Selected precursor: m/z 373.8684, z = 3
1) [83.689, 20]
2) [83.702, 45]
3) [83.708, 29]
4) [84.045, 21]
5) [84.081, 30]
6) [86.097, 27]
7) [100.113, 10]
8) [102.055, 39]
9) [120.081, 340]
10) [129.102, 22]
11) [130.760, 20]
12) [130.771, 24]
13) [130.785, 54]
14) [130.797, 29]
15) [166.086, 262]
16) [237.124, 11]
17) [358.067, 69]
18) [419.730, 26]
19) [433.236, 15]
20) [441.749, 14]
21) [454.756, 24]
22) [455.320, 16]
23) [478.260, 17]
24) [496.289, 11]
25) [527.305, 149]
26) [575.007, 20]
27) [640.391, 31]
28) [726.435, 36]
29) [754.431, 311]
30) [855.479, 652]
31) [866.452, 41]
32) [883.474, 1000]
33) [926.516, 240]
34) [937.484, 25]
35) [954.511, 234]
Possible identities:
1. RVRDINEAF, probability 99%
Modifications: none | Monoisotopic mass: 1118.5833 Da | Cleavages seen: 5 of 8 | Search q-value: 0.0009 | Observed mass: 1118.583 Da | Residues the ladder does not order: R1-D4
Peak identities: {"E-H2O immonium": 84.05, "L/I immonium": 86.10, "E immonium": 102.06, "b2-NH3(2+)": 120.08, "y1": 166.09, "y2": 237.12, "b7-H2O(2+)": 433.24, "b4": 527.31, "b5": 640.39, "a6": 726.44, "b6": 754.43, "a7": 855.48, "b7-NH3": 866.45, "b7": 883.47, "a8": 926.52, "b8-NH3": 937.48, "b8": 954.51}

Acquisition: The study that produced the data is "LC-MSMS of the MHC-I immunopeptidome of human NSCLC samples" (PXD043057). Sample organism: Homo sapiens. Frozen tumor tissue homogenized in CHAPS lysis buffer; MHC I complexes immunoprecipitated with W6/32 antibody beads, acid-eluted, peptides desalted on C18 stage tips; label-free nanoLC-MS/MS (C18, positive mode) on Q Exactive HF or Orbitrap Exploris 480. Experimental condition: material: lung tumor tissue; clinical group: non-small cell lung carcinoma; extract: MHC class I immunoprecipitation (W6/32), eluted peptides. The workflow contained no protease digestion step.